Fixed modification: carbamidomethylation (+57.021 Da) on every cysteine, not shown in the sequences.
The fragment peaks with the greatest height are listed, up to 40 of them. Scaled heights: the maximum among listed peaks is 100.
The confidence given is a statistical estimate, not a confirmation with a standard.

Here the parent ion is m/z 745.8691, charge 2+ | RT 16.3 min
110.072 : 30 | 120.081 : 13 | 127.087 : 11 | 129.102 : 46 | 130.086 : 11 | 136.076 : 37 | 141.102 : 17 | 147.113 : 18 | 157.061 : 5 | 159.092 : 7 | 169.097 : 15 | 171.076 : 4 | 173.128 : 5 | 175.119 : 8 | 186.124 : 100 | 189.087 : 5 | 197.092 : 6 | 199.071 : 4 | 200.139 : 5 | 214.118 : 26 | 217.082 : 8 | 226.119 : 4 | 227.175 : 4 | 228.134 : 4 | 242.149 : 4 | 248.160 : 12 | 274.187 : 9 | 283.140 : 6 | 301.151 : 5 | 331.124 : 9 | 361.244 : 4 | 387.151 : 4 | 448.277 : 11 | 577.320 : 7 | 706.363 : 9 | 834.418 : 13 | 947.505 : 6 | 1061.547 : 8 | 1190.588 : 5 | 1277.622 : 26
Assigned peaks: y1+ +K (147.113), y2+ +T (248.160), y3+ +I (361.244), y4+ +S (448.277), y5+ +E (577.320), y6+ +E (706.363), y7+ +Q (834.418), y8+ +I (947.505), y9+ +N (1061.547), y10+ +E (1190.588), y11+ +S (1277.622), b2+ +NV (214.118), b3+ +S (301.151), y1-H2O+ (129.102), y1-NH3+ (130.086), b2-NH3+ (197.092), b3-H2O+ (283.140), a2+ (186.124), internal-SE-CO (189.087), internal-SE-H2O (199.071), internal-NI-CO (200.139), internal-SE (217.082), internal-NI (228.134), internal-IQ (242.149), internal-SEN (331.124), internal-QEE (387.151)
Assignment: NVSENIQEESITK
Assignment confidence: confident, 99%
Chemical formula: C61H103N17O26
Calculated mass: 1489.7260 Da
Mass error: -1.6 ppm
Share of listed intensity explained: 68%
Cleavages seen: 11 of 12
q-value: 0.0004
Protein match: Uncharacterized protein (PF3D7_1366300, A0A5K1K933)
Residues: 406-418
Species: Plasmodium falciparum
Precursor neutral mass: 1489.724 Da

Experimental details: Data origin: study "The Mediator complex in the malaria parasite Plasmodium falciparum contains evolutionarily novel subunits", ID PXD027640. Taxonomy: Plasmodium falciparum 3D7. The study asks whether Plasmodium falciparum has a Mediator complex. It identifies interaction partners of the conserved Mediator subunit PfMed31 by co-immunoprecipitation of HA-tagged PfMed31 from parasites, followed by mass spectrometry. Only one pull-down run is deposited. Recorded for this sample: strain: 3D7; genotype: PfMed31 HA-tagged; treatment: bait: PfMed31-HA. The proteins had been digested by trypsin. Source instrument: Q Exactive.